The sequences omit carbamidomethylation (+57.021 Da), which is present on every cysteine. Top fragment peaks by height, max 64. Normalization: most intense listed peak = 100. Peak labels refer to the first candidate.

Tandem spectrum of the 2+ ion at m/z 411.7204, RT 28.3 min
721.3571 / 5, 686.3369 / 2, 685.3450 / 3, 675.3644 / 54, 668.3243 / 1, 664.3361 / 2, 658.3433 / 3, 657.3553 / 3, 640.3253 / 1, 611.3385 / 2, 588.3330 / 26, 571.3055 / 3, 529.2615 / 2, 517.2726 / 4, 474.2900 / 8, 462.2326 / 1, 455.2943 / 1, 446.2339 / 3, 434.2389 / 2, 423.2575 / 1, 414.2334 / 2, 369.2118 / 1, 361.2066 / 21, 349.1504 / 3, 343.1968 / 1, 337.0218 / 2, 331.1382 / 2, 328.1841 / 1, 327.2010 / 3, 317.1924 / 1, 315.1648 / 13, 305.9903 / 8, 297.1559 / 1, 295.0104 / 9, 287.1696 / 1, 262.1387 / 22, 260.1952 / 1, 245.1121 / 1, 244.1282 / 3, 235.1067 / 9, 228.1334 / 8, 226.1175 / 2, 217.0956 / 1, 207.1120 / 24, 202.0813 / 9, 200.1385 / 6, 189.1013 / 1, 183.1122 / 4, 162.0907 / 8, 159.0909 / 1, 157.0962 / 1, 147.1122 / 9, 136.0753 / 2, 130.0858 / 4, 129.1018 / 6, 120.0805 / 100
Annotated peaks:
| m/z | ion |
|---|---|
| 147.11 | y1 |
| 262.14 | y2 |
| 361.21 | y3 |
| 474.29 | y4 |
| 588.33 | y5 |
| 675.36 | y6 |
| 235.11 | b2 |
| 349.15 | b3 |
| 462.23 | b4 |
| 129.10 | y1-H2O |
| 130.09 | y1-NH3 |
| 244.13 | y2-H2O |
| 245.11 | y2-NH3 |
| 343.20 | y3-H2O |
| 571.31 | y5-NH3 |
| 657.36 | y6-H2O |
| 658.34 | y6-NH3 |
| 217.10 | b2-H2O |
| 331.14 | b3-H2O |
| 207.11 | a2 |
| 434.24 | a4 |
| 200.14 | NI-CO internal |
| 202.08 | SN internal |
| 228.13 | NI internal |
| 297.16 | SNI-H2O internal |
| 315.16 | SNI internal |
| 327.20 | NIV internal |
| 328.18 | IVD internal |
| 414.23 | SNIV internal |
| 120.08 | immonium F |
Proposed peptides:
1. FSNIVDK, probability 99%
PTMs: none
Monoisotopic mass: 821.4283 Da
Mass error: -2.5 ppm
Bond coverage: 6 of 6
Source protein: M-phase inducer phosphatase 2 (CDC25B, P30305)
Residues: 428-434
Order not shown by the fragments: none

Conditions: The origin of the sample is Homo sapiens. Cleaved with trypsin. Spectra were acquired by HCD fragmentation.